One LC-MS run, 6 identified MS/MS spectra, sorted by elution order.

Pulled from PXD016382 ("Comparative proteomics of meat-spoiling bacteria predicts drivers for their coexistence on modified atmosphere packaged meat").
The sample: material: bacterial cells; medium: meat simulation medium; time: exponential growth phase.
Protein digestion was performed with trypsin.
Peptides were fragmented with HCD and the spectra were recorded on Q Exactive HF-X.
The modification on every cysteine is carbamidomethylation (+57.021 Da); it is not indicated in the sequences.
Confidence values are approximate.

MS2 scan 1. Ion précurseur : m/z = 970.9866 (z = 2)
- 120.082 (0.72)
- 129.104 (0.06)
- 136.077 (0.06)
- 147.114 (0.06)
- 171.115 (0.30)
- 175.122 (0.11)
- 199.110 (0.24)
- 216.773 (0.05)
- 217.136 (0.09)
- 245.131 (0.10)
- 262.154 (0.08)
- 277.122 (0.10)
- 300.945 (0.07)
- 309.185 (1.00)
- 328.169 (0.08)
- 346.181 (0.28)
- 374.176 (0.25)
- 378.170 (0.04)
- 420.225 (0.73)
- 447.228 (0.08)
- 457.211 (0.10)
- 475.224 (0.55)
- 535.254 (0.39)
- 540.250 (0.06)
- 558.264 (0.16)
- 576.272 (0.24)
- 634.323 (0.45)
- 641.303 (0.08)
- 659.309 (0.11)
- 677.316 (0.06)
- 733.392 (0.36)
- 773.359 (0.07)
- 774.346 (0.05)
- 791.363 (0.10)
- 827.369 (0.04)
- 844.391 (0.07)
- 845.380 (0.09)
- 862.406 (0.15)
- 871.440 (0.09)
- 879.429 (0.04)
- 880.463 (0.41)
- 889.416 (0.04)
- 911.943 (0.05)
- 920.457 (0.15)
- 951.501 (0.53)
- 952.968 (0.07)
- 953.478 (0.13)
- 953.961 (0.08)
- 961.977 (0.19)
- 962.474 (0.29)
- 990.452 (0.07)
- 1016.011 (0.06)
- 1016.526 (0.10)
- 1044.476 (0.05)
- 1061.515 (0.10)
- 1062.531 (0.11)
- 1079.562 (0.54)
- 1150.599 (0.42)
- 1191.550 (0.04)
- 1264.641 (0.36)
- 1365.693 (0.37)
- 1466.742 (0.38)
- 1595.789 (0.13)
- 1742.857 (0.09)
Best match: TPFETTNAQAFVVDGTSR
Estimated confidence: 99%
Elemental formula: C84H129N23O30
Source protein: Alanine--glyoxylate aminotransferase family protein (RAK27_04655, A0AAW9JQS2)
Observed mass: 1939.959 Da
Interpreted peaks:
- 120.082 (0.72) <immonium F>
- 129.104 (0.06) <none>
- 136.077 (0.06) <none>
- 147.114 (0.06) <none>
- 171.115 (0.30) <a2>
- 175.122 (0.11) <y1>
- 199.110 (0.24) <b2>
- 216.773 (0.05) <none>
- 217.136 (0.09) <int PF-28>
- 245.131 (0.10) <int PF>
- 262.154 (0.08) <y2>
- 277.122 (0.10) <int FE>
- 300.945 (0.07) <none>
- 309.185 (1.00) <none>
- 328.169 (0.08) <b3-18>
- 346.181 (0.28) <b3>
- 374.176 (0.25) <int PFE>
- 378.170 (0.04) <int FET>
- 420.225 (0.73) <y4>
- 447.228 (0.08) <a4>
- 457.211 (0.10) <b4-18>
- 475.224 (0.55) <b4>
- 535.254 (0.39) <y5>
- 540.250 (0.06) <none>
- 558.264 (0.16) <b5-18>
- 576.272 (0.24) <b5>
- 634.323 (0.45) <y6>
- 641.303 (0.08) <none>
- 659.309 (0.11) <b6-18>
- 677.316 (0.06) <b6>
- 733.392 (0.36) <y7>
- 773.359 (0.07) <b7-18>
- 774.346 (0.05) <b7-17>
- 791.363 (0.10) <b7>
- 827.369 (0.04) <none>
- 844.391 (0.07) <b8-18>
- 845.380 (0.09) <b8-17>
- 862.406 (0.15) <b8>
- 871.440 (0.09) <none>
- 879.429 (0.04) <none>
- 880.463 (0.41) <y8>
- 889.416 (0.04) <none>
- 911.943 (0.05) <y17-17^2+>
- 920.457 (0.15) <y17^2+>
- 951.501 (0.53) <y9>
- 952.968 (0.07) <none>
- 953.478 (0.13) <none>
- 953.961 (0.08) <none>
- 961.977 (0.19) <prec-18^2+>
- 962.474 (0.29) <prec-17^2+>
- 990.452 (0.07) <none>
- 1016.011 (0.06) <none>
- 1016.526 (0.10) <none>
- 1044.476 (0.05) <b10-17>
- 1061.515 (0.10) <none>
- 1062.531 (0.11) <y10-17>
- 1079.562 (0.54) <y10>
- 1150.599 (0.42) <y11>
- 1191.550 (0.04) <b11-17>
- 1264.641 (0.36) <y12>
- 1365.693 (0.37) <y13>
- 1466.742 (0.38) <y14>
- 1595.789 (0.13) <y15>
- 1742.857 (0.09) <y16>

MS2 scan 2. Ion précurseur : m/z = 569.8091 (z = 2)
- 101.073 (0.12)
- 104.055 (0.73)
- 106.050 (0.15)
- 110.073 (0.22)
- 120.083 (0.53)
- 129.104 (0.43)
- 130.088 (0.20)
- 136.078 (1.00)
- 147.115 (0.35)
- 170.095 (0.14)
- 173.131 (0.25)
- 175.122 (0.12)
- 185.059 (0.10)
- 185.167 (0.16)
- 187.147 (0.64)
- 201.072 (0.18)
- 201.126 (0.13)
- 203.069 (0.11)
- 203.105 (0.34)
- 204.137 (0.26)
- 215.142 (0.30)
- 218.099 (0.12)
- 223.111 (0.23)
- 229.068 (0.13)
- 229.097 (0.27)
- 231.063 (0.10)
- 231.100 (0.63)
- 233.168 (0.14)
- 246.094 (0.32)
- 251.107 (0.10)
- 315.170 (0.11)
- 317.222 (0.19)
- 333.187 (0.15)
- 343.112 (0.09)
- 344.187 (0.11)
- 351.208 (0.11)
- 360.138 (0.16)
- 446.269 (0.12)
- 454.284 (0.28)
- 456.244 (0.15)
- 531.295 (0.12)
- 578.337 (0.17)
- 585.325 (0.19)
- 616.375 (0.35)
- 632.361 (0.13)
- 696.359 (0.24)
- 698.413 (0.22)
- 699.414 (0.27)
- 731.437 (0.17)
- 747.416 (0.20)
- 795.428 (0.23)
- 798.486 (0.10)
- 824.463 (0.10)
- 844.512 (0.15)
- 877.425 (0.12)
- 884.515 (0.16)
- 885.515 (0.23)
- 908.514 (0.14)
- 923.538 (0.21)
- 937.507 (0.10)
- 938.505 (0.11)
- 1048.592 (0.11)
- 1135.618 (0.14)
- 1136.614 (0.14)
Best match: TEIVNFM[+15.9949]IR
Estimated confidence: 99%
Elemental formula: C50H83N13O15S
Source protein: DUF1002 domain-containing protein (RAK27_13535, A0AAW9JYH9)
Observed mass: 1137.604 Da
Interpreted peaks:
- 101.073 (0.12) <none>
- 104.055 (0.73) <immonium M>
- 106.050 (0.15) <none>
- 110.073 (0.22) <none>
- 120.083 (0.53) <immonium F>
- 129.104 (0.43) <none>
- 130.088 (0.20) <none>
- 136.078 (1.00) <none>
- 147.115 (0.35) <none>
- 170.095 (0.14) <none>
- 173.131 (0.25) <none>
- 175.122 (0.12) <y1>
- 185.059 (0.10) <none>
- 185.167 (0.16) <none>
- 187.147 (0.64) <none>
- 201.072 (0.18) <none>
- 201.126 (0.13) <none>
- 203.069 (0.11) <none>
- 203.105 (0.34) <a2>
- 204.137 (0.26) <none>
- 215.142 (0.30) <none>
- 218.099 (0.12) <none>
- 223.111 (0.23) <none>
- 229.068 (0.13) <none>
- 229.097 (0.27) <none>
- 231.063 (0.10) <none>
- 231.100 (0.63) <b2>
- 233.168 (0.14) <none>
- 246.094 (0.32) <none>
- 251.107 (0.10) <none>
- 315.170 (0.11) <none>
- 317.222 (0.19) <none>
- 333.187 (0.15) <none>
- 343.112 (0.09) <none>
- 344.187 (0.11) <b3>
- 351.208 (0.11) <none>
- 360.138 (0.16) <none>
- 446.269 (0.12) <none>
- 454.284 (0.28) <none>
- 456.244 (0.15) <none>
- 531.295 (0.12) <none>
- 578.337 (0.17) <none>
- 585.325 (0.19) <none>
- 616.375 (0.35) <none>
- 632.361 (0.13) <y5-64>
- 696.359 (0.24) <y5>
- 698.413 (0.22) <none>
- 699.414 (0.27) <none>
- 731.437 (0.17) <none>
- 747.416 (0.20) <none>
- 795.428 (0.23) <y6>
- 798.486 (0.10) <none>
- 824.463 (0.10) <none>
- 844.512 (0.15) <y7-64>
- 877.425 (0.12) <none>
- 884.515 (0.16) <none>
- 885.515 (0.23) <none>
- 908.514 (0.14) <y7>
- 923.538 (0.21) <none>
- 937.507 (0.10) <none>
- 938.505 (0.11) <none>
- 1048.592 (0.11) <none>
- 1135.618 (0.14) <none>
- 1136.614 (0.14) <none>

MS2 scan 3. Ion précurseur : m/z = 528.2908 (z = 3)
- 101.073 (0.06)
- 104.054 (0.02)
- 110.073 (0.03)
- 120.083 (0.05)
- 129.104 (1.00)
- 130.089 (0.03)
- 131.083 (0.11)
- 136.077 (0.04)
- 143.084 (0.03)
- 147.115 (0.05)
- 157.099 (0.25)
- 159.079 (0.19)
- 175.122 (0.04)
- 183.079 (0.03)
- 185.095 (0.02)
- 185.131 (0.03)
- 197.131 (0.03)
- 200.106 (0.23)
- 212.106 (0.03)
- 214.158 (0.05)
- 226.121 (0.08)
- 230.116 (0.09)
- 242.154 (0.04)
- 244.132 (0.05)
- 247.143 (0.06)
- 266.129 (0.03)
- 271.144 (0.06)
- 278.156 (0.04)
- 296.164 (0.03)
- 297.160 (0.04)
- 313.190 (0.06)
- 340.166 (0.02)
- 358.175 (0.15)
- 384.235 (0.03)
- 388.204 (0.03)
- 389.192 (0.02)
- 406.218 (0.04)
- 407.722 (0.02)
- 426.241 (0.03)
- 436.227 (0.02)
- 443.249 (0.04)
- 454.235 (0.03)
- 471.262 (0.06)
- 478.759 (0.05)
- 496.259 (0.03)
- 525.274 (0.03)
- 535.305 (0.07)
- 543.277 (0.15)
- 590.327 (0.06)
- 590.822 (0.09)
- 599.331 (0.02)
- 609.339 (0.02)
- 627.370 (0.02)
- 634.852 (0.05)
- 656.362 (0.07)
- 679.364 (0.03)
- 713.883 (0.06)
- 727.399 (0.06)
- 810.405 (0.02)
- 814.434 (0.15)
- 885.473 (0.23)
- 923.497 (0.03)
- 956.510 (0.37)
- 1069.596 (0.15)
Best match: GVSAAQIAASAIHQMK
Estimated confidence: 99%
Elemental formula: C67H115N21O21S
Source protein: M20/M25/M40 family metallo-hydrolase (RAK27_06580, A0AAW9K1W3)
Observed mass: 1581.851 Da
Interpreted peaks:
- 101.073 (0.06) <immonium Q>
- 104.054 (0.02) <immonium M>
- 110.073 (0.03) <immonium H>
- 120.083 (0.05) <none>
- 129.104 (1.00) <a2>
- 130.089 (0.03) <y1-17>
- 131.083 (0.11) <int SA-28>
- 136.077 (0.04) <none>
- 143.084 (0.03) <int AA>
- 147.115 (0.05) <y1>
- 157.099 (0.25) <b2>
- 159.079 (0.19) <int SA>
- 175.122 (0.04) <none>
- 183.079 (0.03) <none>
- 185.095 (0.02) <none>
- 185.131 (0.03) <int IA>
- 197.131 (0.03) <none>
- 200.106 (0.23) <int AQ>
- 212.106 (0.03) <int SAA-18>
- 214.158 (0.05) <int QI-28>
- 226.121 (0.08) <b3-18>
- 230.116 (0.09) <int SAA>
- 242.154 (0.04) <int QI>
- 244.132 (0.05) <b3>
- 247.143 (0.06) <none>
- 266.129 (0.03) <int HQ>
- 271.144 (0.06) <int AAQ>
- 278.156 (0.04) <y2>
- 296.164 (0.03) <none>
- 297.160 (0.04) <b4-18>
- 313.190 (0.06) <int AQI>
- 340.166 (0.02) <none>
- 358.175 (0.15) <int SAAQ>
- 384.235 (0.03) <none>
- 388.204 (0.03) <y3-18>
- 389.192 (0.02) <y3-17>
- 406.218 (0.04) <y3>
- 407.722 (0.02) <y7^2+>
- 426.241 (0.03) <none>
- 436.227 (0.02) <none>
- 443.249 (0.04) <none>
- 454.235 (0.03) <none>
- 471.262 (0.06) <none>
- 478.759 (0.05) <y9^2+>
- 496.259 (0.03) <b6-18>
- 525.274 (0.03) <none>
- 535.305 (0.07) <y10^2+>
- 543.277 (0.15) <y4>
- 590.327 (0.06) <y11-18^2+>
- 590.822 (0.09) <y11-17^2+>
- 599.331 (0.02) <y11^2+>
- 609.339 (0.02) <b7-18>
- 627.370 (0.02) <none>
- 634.852 (0.05) <y12^2+>
- 656.362 (0.07) <y5>
- 679.364 (0.03) <none>
- 713.883 (0.06) <y14^2+>
- 727.399 (0.06) <y6>
- 810.405 (0.02) <none>
- 814.434 (0.15) <y7>
- 885.473 (0.23) <y8>
- 923.497 (0.03) <none>
- 956.510 (0.37) <y9>
- 1069.596 (0.15) <y10>

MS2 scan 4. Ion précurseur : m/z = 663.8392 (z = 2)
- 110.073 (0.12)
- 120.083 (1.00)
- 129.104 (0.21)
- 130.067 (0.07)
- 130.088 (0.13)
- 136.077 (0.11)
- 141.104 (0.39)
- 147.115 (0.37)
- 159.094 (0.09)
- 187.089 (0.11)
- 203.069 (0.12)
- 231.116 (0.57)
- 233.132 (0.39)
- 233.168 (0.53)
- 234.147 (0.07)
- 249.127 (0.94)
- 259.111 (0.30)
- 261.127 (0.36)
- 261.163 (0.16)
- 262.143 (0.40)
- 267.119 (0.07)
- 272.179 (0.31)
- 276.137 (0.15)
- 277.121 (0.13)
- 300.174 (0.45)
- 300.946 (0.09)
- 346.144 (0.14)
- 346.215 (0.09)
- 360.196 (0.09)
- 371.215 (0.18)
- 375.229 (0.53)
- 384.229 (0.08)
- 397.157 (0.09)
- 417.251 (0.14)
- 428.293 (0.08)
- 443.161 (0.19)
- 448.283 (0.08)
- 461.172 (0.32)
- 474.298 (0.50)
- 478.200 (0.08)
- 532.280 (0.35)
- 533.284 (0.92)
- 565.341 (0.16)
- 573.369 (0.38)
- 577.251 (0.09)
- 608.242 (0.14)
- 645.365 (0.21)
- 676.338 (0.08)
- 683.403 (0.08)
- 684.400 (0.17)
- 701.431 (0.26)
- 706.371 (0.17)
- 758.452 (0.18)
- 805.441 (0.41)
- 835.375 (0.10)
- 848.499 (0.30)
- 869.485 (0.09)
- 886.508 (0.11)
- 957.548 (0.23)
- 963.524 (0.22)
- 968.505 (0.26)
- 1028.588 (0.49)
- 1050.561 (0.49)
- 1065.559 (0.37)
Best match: EFSDFQVVLDK
Estimated confidence: 99%
Elemental formula: C61H91N13O20
Source protein: Protein DltD (dltD, A0AAW9K235)
Observed mass: 1325.664 Da
Interpreted peaks:
- 110.073 (0.12) <none>
- 120.083 (1.00) <immonium F>
- 129.104 (0.21) <y1-18>
- 130.067 (0.07) <none>
- 130.088 (0.13) <y1-17>
- 136.077 (0.11) <none>
- 141.104 (0.39) <none>
- 147.115 (0.37) <y1>
- 159.094 (0.09) <none>
- 187.089 (0.11) <none>
- 203.069 (0.12) <int SD>
- 231.116 (0.57) <none>
- 233.132 (0.39) <none>
- 233.168 (0.53) <none>
- 234.147 (0.07) <none>
- 249.127 (0.94) <a2>
- 259.111 (0.30) <b2-18>
- 261.127 (0.36) <none>
- 261.163 (0.16) <none>
- 262.143 (0.40) <y2>
- 267.119 (0.07) <none>
- 272.179 (0.31) <none>
- 276.137 (0.15) <int FQ>
- 277.121 (0.13) <b2>
- 300.174 (0.45) <none>
- 300.946 (0.09) <none>
- 346.144 (0.14) <b3-18>
- 346.215 (0.09) <none>
- 360.196 (0.09) <none>
- 371.215 (0.18) <none>
- 375.229 (0.53) <y3>
- 384.229 (0.08) <none>
- 397.157 (0.09) <none>
- 417.251 (0.14) <none>
- 428.293 (0.08) <none>
- 443.161 (0.19) <none>
- 448.283 (0.08) <none>
- 461.172 (0.32) <b4-18>
- 474.298 (0.50) <y4>
- 478.200 (0.08) <int SDFQ>
- 532.280 (0.35) <none>
- 533.284 (0.92) <none>
- 565.341 (0.16) <none>
- 573.369 (0.38) <y5>
- 577.251 (0.09) <none>
- 608.242 (0.14) <b5-18>
- 645.365 (0.21) <none>
- 676.338 (0.08) <none>
- 683.403 (0.08) <none>
- 684.400 (0.17) <y6-17>
- 701.431 (0.26) <y6>
- 706.371 (0.17) <none>
- 758.452 (0.18) <none>
- 805.441 (0.41) <none>
- 835.375 (0.10) <b7-18>
- 848.499 (0.30) <y7>
- 869.485 (0.09) <none>
- 886.508 (0.11) <none>
- 957.548 (0.23) <none>
- 963.524 (0.22) <y8>
- 968.505 (0.26) <none>
- 1028.588 (0.49) <none>
- 1050.561 (0.49) <y9>
- 1065.559 (0.37) <none>
Probably mixed in: LWAAQLINAAEK, 2+, precursor 664.38. Ions: 300.174 b2, 371.215 b3, 532.280 y5, 645.365 y6, 758.452 y7, 886.508 y8, 957.548 y9, 1028.588 y10

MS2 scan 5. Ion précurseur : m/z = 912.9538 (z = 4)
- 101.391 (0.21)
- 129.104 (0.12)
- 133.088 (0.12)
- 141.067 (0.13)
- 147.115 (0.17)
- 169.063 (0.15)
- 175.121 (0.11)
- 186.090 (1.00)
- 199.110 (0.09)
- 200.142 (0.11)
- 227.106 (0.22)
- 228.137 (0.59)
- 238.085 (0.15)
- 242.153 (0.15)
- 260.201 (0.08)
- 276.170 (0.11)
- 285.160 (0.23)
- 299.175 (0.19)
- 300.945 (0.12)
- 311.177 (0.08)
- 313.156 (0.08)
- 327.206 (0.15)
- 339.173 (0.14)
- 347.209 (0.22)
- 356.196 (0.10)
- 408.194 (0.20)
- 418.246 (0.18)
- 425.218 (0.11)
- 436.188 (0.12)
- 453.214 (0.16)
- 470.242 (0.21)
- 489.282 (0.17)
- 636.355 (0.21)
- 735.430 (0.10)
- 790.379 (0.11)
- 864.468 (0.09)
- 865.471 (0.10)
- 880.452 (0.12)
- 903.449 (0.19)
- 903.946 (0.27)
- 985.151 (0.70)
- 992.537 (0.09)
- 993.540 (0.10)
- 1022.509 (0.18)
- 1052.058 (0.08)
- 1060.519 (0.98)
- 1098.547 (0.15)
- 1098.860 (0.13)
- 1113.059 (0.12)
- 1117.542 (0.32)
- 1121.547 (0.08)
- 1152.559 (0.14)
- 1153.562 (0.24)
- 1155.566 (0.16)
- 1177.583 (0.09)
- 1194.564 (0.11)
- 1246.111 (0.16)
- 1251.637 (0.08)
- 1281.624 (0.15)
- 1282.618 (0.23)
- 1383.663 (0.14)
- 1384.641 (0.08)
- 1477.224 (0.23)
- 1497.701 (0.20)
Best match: ANLGNPEPFFAHESETNWQSFTVTNRGDELLK
Estimated confidence: 90%
Elemental formula: C162H238N44O53
Source protein: Oleate hydratase (RAK27_11635, A0AAW9K542)
Observed mass: 3647.786 Da
Interpreted peaks:
- 101.391 (0.21) <none>
- 129.104 (0.12) <y1-18>
- 133.088 (0.12) <none>
- 141.067 (0.13) <none>
- 147.115 (0.17) <y1>
- 169.063 (0.15) <b2-17>
- 175.121 (0.11) <none>
- 186.090 (1.00) <b2>
- 199.110 (0.09) <int PE-28>
- 200.142 (0.11) <none>
- 227.106 (0.22) <int PE>
- 228.137 (0.59) <none>
- 238.085 (0.15) <none>
- 242.153 (0.15) <none>
- 260.201 (0.08) <y2>
- 276.170 (0.11) <none>
- 285.160 (0.23) <int NLG>
- 299.175 (0.19) <b3>
- 300.945 (0.12) <none>
- 311.177 (0.08) <none>
- 313.156 (0.08) <none>
- 327.206 (0.15) <none>
- 339.173 (0.14) <b4-17>
- 347.209 (0.22) <none>
- 356.196 (0.10) <b4>
- 408.194 (0.20) <none>
- 418.246 (0.18) <none>
- 425.218 (0.11) <none>
- 436.188 (0.12) <none>
- 453.214 (0.16) <b5-17>
- 470.242 (0.21) <b5>
- 489.282 (0.17) <none>
- 636.355 (0.21) <none>
- 735.430 (0.10) <none>
- 790.379 (0.11) <none>
- 864.468 (0.09) <none>
- 865.471 (0.10) <none>
- 880.452 (0.12) <none>
- 903.449 (0.19) <none>
- 903.946 (0.27) <none>
- 985.151 (0.70) <y25^3+>
- 992.537 (0.09) <none>
- 993.540 (0.10) <none>
- 1022.509 (0.18) <none>
- 1052.058 (0.08) <none>
- 1060.519 (0.98) <y27^3+>
- 1098.547 (0.15) <y28^3+>
- 1098.860 (0.13) <none>
- 1113.059 (0.12) <y19^2+>
- 1117.542 (0.32) <y29^3+>
- 1121.547 (0.08) <none>
- 1152.559 (0.14) <none>
- 1153.562 (0.24) <none>
- 1155.566 (0.16) <none>
- 1177.583 (0.09) <y20^2+>
- 1194.564 (0.11) <none>
- 1246.111 (0.16) <y21^2+>
- 1251.637 (0.08) <none>
- 1281.624 (0.15) <y22^2+>
- 1282.618 (0.23) <none>
- 1383.663 (0.14) <none>
- 1384.641 (0.08) <none>
- 1477.224 (0.23) <y25^2+>
- 1497.701 (0.20) <none>
Probably mixed in: INVNTECQEVFAAATR, 2+, precursor 911.95. Ions: 175.121 y1, 228.137 b2, 276.170 y2, 327.206 b3, 347.209 y3, 418.246 y4, 489.282 y5, 636.355 y6, 864.468 y8, 1152.559 y10

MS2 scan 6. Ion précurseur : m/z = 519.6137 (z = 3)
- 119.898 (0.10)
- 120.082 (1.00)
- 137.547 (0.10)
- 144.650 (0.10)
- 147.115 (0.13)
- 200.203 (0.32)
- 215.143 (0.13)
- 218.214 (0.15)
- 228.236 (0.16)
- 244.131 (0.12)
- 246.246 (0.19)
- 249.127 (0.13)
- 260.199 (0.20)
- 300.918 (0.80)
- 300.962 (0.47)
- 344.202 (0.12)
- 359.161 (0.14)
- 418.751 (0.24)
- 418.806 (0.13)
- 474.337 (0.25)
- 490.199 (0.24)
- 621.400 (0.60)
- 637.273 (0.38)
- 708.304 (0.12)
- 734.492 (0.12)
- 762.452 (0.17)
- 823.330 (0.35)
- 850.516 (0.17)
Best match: KDDMFADLFTLLK
Estimated confidence: 99%
Elemental formula: C72H113N15O21S
Source protein: Dipeptidase PepV (pepV, A0AAW9K5N3)
Observed mass: 1555.819 Da
Interpreted peaks:
- 119.898 (0.10) <none>
- 120.082 (1.00) <immonium F>
- 137.547 (0.10) <none>
- 144.650 (0.10) <none>
- 147.115 (0.13) <y1>
- 200.203 (0.32) <none>
- 215.143 (0.13) <int TL>
- 218.214 (0.15) <none>
- 228.236 (0.16) <none>
- 244.131 (0.12) <b2>
- 246.246 (0.19) <none>
- 249.127 (0.13) <int FT>
- 260.199 (0.20) <y2>
- 300.918 (0.80) <none>
- 300.962 (0.47) <none>
- 344.202 (0.12) <none>
- 359.161 (0.14) <b3>
- 418.751 (0.24) <none>
- 418.806 (0.13) <none>
- 474.337 (0.25) <y4>
- 490.199 (0.24) <b4>
- 621.400 (0.60) <y5>
- 637.273 (0.38) <b5>
- 708.304 (0.12) <b6>
- 734.492 (0.12) <y6>
- 762.452 (0.17) <none>
- 823.330 (0.35) <b7>
- 850.516 (0.17) <none>